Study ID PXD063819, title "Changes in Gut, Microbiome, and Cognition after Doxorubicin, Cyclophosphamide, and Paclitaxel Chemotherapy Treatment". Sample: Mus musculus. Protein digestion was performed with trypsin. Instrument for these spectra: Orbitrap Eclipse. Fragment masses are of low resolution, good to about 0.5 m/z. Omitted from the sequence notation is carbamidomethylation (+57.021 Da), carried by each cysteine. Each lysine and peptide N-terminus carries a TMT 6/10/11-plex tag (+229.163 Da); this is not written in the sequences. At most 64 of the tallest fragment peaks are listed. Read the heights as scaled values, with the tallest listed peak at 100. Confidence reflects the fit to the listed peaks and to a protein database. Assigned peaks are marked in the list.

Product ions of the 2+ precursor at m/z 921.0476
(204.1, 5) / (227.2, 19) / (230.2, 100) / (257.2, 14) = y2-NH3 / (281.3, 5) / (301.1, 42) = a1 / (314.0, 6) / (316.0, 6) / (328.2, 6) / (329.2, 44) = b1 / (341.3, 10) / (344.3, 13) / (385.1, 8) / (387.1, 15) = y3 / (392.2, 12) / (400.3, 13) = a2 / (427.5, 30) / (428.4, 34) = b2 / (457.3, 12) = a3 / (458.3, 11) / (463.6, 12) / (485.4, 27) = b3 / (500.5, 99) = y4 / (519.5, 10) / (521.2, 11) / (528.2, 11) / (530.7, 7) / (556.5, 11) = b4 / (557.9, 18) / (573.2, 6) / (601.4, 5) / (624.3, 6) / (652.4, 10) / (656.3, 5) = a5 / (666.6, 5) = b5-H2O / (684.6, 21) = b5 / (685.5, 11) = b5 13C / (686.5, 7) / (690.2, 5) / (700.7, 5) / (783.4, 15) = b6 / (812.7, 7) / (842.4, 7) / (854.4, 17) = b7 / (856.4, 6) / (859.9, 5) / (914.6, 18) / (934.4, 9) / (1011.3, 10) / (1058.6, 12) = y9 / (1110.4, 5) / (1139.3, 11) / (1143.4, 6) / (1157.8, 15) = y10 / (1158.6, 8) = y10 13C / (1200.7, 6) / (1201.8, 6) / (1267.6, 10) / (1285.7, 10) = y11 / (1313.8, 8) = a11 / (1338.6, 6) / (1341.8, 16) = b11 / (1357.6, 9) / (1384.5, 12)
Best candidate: VVGAQVAQMIDILVR
Confidence: firm
Modifications: only the fixed ones; Elemental formula: C79[13C]4H146N21[15N]O22S; Calculated mass: 1840.0807 Da; Precursor error: -0.0 ppm; Intensity explained: 49%; Bonds covered: 9 of 14; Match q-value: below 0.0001; Organism: Mus musculus